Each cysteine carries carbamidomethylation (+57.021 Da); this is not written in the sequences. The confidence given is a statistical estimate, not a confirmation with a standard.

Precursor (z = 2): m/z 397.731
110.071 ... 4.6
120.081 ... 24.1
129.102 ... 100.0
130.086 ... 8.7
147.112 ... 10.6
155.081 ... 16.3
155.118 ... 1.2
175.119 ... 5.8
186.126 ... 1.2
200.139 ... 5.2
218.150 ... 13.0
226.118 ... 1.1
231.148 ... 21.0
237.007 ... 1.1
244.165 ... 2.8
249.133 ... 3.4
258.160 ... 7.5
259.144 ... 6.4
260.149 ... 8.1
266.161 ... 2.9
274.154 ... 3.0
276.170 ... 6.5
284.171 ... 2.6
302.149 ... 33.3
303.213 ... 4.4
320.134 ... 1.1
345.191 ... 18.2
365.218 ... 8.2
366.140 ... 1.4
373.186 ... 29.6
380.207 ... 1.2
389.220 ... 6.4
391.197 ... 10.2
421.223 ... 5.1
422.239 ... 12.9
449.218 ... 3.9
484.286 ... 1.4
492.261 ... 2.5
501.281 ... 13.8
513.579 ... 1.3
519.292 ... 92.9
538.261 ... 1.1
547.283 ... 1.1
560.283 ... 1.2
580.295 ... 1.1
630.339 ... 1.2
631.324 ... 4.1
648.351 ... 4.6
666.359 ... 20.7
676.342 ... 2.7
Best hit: KFPGFAK
Match confidence: 0.99
Modified residues: none | Formula: C40H59N9O8 | Theoretical neutral mass: 793.4487 Da | Share of listed intensity explained: 78% | Bonds covered: 6 of 6 | Taxon: Homo sapiens | Precursor neutral mass: 793.447 Da | Order taken from the database: none
Peak labels: 129.102 = y1-H2O, 519.292 = y5, 302.149 = int. FPG, 373.186 = int. PGFA, 120.081 = immonium F, 666.359 = y6, 155.081 = int. PG, 218.150 = y2, 422.239 = y4, 147.112 = y1, 130.086 = y1-NH3, 365.218 = y3, 260.149 = y5^2, 258.160 = b2-H2O, 276.170 = b2, 259.144 = b2-NH3, 389.220 = precursor-NH3^2, 200.139 = y2-H2O, 648.351 = b6, 631.324 = b6-NH3, 449.218 = int. FPGF, 560.283 = b5-NH3, 630.339 = b6-H2O

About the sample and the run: Derived from Homo sapiens. Fragmentation was done with HCD.